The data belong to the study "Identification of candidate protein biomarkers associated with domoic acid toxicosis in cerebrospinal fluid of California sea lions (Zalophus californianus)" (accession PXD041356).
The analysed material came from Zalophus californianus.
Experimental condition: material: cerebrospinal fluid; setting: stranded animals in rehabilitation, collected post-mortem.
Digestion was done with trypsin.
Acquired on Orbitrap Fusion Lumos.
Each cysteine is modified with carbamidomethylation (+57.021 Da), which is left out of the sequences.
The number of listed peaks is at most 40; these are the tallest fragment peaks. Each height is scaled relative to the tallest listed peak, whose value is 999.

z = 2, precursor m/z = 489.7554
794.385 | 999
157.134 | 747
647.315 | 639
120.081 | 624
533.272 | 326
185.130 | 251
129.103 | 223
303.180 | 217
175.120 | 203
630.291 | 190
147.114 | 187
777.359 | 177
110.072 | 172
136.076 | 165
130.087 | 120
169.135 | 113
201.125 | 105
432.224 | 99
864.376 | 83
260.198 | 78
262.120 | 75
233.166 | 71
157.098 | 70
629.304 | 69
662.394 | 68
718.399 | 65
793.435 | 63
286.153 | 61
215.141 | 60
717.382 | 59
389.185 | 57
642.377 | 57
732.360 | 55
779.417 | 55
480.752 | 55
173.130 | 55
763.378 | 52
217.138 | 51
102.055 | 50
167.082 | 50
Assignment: ALFNTEQR
Confidence: moderate, 80%
Also possible: AIFNTEQR, very low, 15%
I/L variants: identical fragment masses.
Marked peaks (top candidate): y1 = 175.120, y2 = 303.180, y3 = 432.224, y4 = 533.272, y5 = 647.315, y6 = 794.385, b2 = 185.130, y2-NH3 = 286.153, y5-H2O = 629.304, y5-NH3 = 630.291, y6-NH3 = 777.359, y6-NH3++ = 389.185, a2 = 157.134, parent-H2O++ = 480.752, internal FN = 262.120, imm(E) = 102.055, imm(F) = 120.081